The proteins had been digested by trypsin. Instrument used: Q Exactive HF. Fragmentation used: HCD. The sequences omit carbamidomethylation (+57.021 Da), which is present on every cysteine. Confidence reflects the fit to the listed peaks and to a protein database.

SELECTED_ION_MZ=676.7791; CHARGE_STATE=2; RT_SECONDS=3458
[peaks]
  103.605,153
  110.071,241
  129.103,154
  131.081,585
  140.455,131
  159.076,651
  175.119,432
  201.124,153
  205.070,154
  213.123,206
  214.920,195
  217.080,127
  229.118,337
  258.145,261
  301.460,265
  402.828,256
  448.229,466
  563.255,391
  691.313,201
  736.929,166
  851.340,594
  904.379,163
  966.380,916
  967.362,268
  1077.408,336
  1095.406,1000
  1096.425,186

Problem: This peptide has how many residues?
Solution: Length: 11 residues.

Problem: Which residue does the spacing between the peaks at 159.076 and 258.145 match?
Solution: Spacing 99.069 -> valine (V), residue mass 99.068.

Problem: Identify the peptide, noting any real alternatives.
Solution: SAVEDCQDSWR - 99%

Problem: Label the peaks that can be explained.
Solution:
ion	m/z
a2	131.08
b2	159.08
y1	175.12
int(VE-CO)	201.12
int(VE)	229.12
b3	258.15
y3	448.23
y4	563.26
y5	691.31
y6	851.34
y7	966.38
y8-H2O	1077.41
y8	1095.41

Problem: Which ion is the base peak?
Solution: The ion at m/z 1095.406 is y8, corresponding to the last 8 residues (EDCQDSWR), charge 1+.

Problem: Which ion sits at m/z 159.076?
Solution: Ion: b2. m/z: 159.076. Corresponds to the first 2 residues (SA), charge 1+.

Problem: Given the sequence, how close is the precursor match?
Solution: From the calculated m/z, 676.7804, an error of -1.9 ppm follows.

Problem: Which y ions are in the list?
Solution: y1, y3, y4, y5, y6, y7 and y8.